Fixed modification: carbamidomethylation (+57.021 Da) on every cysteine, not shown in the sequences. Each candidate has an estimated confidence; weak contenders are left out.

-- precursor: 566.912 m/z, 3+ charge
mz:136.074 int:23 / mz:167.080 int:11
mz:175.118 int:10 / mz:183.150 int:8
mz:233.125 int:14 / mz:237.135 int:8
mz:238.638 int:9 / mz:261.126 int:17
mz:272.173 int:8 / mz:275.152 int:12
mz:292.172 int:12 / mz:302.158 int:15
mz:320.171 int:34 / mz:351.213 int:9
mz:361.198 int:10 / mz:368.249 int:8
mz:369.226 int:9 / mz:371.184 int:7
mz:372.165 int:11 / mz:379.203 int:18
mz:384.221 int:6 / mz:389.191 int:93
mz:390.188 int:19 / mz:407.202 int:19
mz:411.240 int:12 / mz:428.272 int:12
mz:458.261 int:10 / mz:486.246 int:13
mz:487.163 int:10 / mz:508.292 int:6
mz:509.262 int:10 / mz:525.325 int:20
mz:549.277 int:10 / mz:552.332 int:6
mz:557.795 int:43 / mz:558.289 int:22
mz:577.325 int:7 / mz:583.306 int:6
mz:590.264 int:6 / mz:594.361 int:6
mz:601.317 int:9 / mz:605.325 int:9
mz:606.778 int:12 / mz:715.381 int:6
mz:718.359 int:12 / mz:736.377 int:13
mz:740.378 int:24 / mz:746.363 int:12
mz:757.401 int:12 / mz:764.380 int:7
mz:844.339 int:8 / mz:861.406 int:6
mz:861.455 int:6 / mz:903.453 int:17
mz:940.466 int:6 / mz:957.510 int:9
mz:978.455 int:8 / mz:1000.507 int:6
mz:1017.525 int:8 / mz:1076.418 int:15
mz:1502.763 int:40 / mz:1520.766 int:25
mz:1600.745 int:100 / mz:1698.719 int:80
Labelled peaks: 175.118 (y1); 428.272 (y3); 525.325 (y4); 606.778 (y9^2); 320.171 (b2); 487.163 (b3); 844.339 (b6); 411.240 (y3-17); 508.292 (y4-17); 757.401 (y6-98); 379.203 (y6-98^2); 1017.525 (y8-98); 509.262 (y8-98^2); 557.795 (y9-98^2); 302.158 (b2-18); 389.191 (b3-98); 486.246 (b4-98); 583.306 (b5-98); 746.363 (b6-98); 1076.418 (b8-98); 292.172 (a2); 1698.719 (parent); 351.213 (int(PPR)); 136.074 (imm Y)
Possible identities:
- RYS(ph)PPYYS(ph)PPRR, 99%
Share of listed intensity explained: 48%
Observed mass: 1697.714 Da
Residues whose order the peaks leave open: R1-Y2, P4-Y6, Y7-S8, P10-R11

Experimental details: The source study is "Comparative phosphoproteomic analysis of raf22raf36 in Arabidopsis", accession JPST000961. Taxonomy: Arabidopsis thaliana. Proteolysis was carried out with trypsin. Measured on TripleTOF 5600.